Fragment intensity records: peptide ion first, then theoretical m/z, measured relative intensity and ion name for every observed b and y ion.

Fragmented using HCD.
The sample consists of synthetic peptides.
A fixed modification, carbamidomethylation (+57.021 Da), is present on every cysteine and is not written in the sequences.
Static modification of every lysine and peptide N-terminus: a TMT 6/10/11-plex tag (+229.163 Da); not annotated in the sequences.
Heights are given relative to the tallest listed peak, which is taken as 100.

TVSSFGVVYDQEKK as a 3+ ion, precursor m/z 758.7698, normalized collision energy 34
331.218 39 b(1)
367.270 25 y(2)++
376.276 33 y(1)
430.286 27 b(2)
431.792 5 y(3)++
495.821 100 y(4)++
517.318 16 b(3)
553.335 11 y(5)++
604.350 18 b(4)
634.866 15 y(6)++
684.400 11 y(7)++
733.534 11 y(2)
733.935 3 y(8)++
751.419 12 b(5)
762.445 12 y(9)++
808.440 29 b(6)
835.980 4 y(10)++
862.576 5 y(3)
879.496 10 y(11)++
907.509 25 b(7)
923.012 8 y(12)++
950.017 3 b(13)++
972.546 5 y(13)++
990.635 4 y(4)
1006.577 11 b(8)
1105.662 7 y(5)
1169.640 3 b(9)
1268.725 6 y(6)
1284.667 10 b(10)
1367.793 4 y(7)

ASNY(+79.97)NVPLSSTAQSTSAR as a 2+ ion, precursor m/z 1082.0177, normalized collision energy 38
175.119 26 y(1)
246.156 5 y(2)
301.207 40 b(1)
333.188 8 y(3)
388.239 21 b(2)
434.236 8 y(4)
502.282 20 b(3)
521.268 13 y(5)
649.326 9 y(6)
720.363 9 y(7)
745.312 11 b(4)
821.411 8 y(8)
859.355 48 b(5)
908.443 11 y(9)
958.423 55 b(6)
995.475 16 y(10)
1055.476 3 b(7)
1108.559 6 y(11)
1168.560 6 b(8)
1205.612 100 y(12)
1304.680 10 y(13)
1418.723 9 y(14)
1661.753 2 y(15)
1862.828 3 y(17)
1988.916 2 b(17)

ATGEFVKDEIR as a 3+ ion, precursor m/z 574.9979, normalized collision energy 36
175.119 42 y(1)
288.203 100 y(2)
301.207 11 b(1)
417.246 37 y(3)
568.337 11 y(7)++
588.319 16 b(4)
596.361 11 b(7)++
653.874 47 b(8)++
711.893 5 y(10)++
718.395 53 b(9)++
735.387 5 b(5)
774.937 11 b(10)++

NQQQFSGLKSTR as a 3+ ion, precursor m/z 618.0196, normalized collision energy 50
175.119 73 y(1)
276.167 12 y(2)
344.213 100 b(1)
360.732 2 y(4)++
363.199 13 y(3)
445.785 2 y(6)++
472.272 84 b(2)
489.301 39 y(7)++
562.835 2 y(8)++
600.330 55 b(3)
720.457 4 y(4)
728.389 25 b(4)
833.541 1 y(5)
875.457 6 b(5)
890.562 7 y(6)
962.489 5 b(6)
977.594 11 y(7)
1019.511 7 b(7)
1124.662 6 y(8)
1132.595 2 b(8)
1252.721 4 y(9)
1508.838 1 y(11)

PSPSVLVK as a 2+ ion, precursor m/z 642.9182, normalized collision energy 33
327.223 4 b(1)
376.276 88 y(1)
414.255 100 b(2)
436.294 2 y(6)++
475.344 33 y(2)
588.428 38 y(3)
598.340 12 b(4)
687.497 9 y(4)
697.408 22 b(5)
774.529 6 y(5)
810.492 22 b(6)
871.581 46 y(6)
909.561 19 b(7)
958.613 10 y(7)

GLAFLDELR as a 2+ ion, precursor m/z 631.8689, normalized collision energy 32
175.119 43 y(1)
287.192 9 b(1)
288.203 100 y(2)
400.276 16 b(2)
417.246 78 y(3)
471.313 20 b(3)
532.273 4 y(4)
618.381 30 b(4)
645.357 4 y(5)
731.465 18 b(5)
792.425 7 y(6)
846.492 86 b(6)
863.462 12 y(7)
975.535 71 b(7)
976.546 28 y(8)
1088.619 13 b(8)

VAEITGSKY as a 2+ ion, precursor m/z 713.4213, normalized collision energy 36
182.081 2 y(1)
329.239 67 b(1)
400.276 36 b(2)
529.318 100 b(3)
539.339 18 y(2)
622.884 18 b(8)++
626.371 18 y(3)
642.402 47 b(4)
683.393 46 y(4)
743.450 24 b(5)
784.440 66 y(5)
800.472 12 b(6)
887.504 14 b(7)
897.524 36 y(6)
1026.567 22 y(7)
1097.604 57 y(8)

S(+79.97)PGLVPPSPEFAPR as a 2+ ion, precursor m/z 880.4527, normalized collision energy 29
175.119 2 y(1)
272.172 6 y(2)
343.209 3 y(3)
397.169 84 b(1)
490.277 14 y(4)
499.259 7 y(9)++
551.243 4 b(3)
664.327 21 b(4)
716.373 7 y(6)
763.395 64 b(5)
803.405 2 y(7)
900.457 4 y(8)
997.510 100 y(9)
1096.579 15 y(10)
1209.663 2 y(11)
1266.684 2 y(12)
1363.737 48 y(13)

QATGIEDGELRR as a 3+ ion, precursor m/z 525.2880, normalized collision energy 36
175.119 26 y(1)
222.656 17 y(3)++
315.688 100 y(5)++
331.220 1 y(2)
358.229 10 b(1)
373.201 18 y(6)++
429.266 8 b(2)
437.723 4 y(7)++
444.304 2 y(3)
522.775 3 y(9)++
530.314 8 b(3)
573.299 3 y(10)++
587.335 46 b(4)
608.818 9 y(11)++
630.368 8 y(5)
700.419 14 b(5)
745.395 4 y(6)
829.462 9 b(6)
874.438 2 y(7)
944.489 24 b(7)
1001.510 1 b(8)
1130.553 4 b(9)

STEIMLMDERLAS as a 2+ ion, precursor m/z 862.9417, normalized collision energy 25
317.202 7 b(1)
418.250 3 b(2)
446.272 9 y(4)
547.292 14 b(3)
575.315 100 y(5)
660.377 13 b(4)
690.342 2 y(6)
718.360 14 b(10)++
774.902 7 b(11)++
791.417 11 b(5)
810.420 24 b(12)++
821.382 6 y(7)
904.501 9 b(6)
934.466 3 y(8)
1035.542 6 b(7)
1065.507 4 y(9)
1150.569 42 b(8)
1178.591 3 y(10)
1279.611 2 b(9)